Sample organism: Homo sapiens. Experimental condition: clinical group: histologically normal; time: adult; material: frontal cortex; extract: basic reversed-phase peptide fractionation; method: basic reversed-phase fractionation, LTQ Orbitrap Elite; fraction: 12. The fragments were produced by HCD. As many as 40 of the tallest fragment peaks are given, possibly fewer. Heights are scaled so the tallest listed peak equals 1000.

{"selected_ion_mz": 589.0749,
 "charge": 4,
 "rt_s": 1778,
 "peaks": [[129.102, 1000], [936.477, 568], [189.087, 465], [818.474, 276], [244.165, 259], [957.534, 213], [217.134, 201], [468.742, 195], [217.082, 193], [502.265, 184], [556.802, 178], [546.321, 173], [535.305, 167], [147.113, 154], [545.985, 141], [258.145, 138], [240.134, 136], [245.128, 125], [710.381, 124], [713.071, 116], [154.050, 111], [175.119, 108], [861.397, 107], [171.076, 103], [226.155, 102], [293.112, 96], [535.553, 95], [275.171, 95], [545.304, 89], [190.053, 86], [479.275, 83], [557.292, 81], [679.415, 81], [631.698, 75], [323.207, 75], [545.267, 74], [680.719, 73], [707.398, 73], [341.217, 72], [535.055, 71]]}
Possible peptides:
1. SEPFKEPPKVEKPSVQSSKPK | strong, 90%
Modified residues: none
Formula: C106H173N27O33
Error: +0.7 ppm
Bond coverage: 8 of 20
Organism: Homo sapiens
Neutral mass: 2352.270 Da
Residues the ladder does not order: S1-E2, K5-E6, P7-K12, P13-Q16, S17-K19
Assigned peaks: 147.113 = y1; 244.165 = y2; 546.321 = y5; 957.534 = y9; 479.275 = y9²⁺; 818.474 = y15²⁺; 545.985 = y15³⁺; 631.698 = y17³⁺; 680.719 = y18³⁺; 713.071 = y19³⁺; 535.055 = y19⁴⁺; 217.082 = b2; 129.102 = y1-H2O; 226.155 = y2-H2O; 189.087 = a2; 323.207 = int PPK; 502.265 = int EPFK; 679.415 = int PPKVEK; 535.305 = y19⁴⁺ iso1; 535.553 = y19⁴⁺ iso2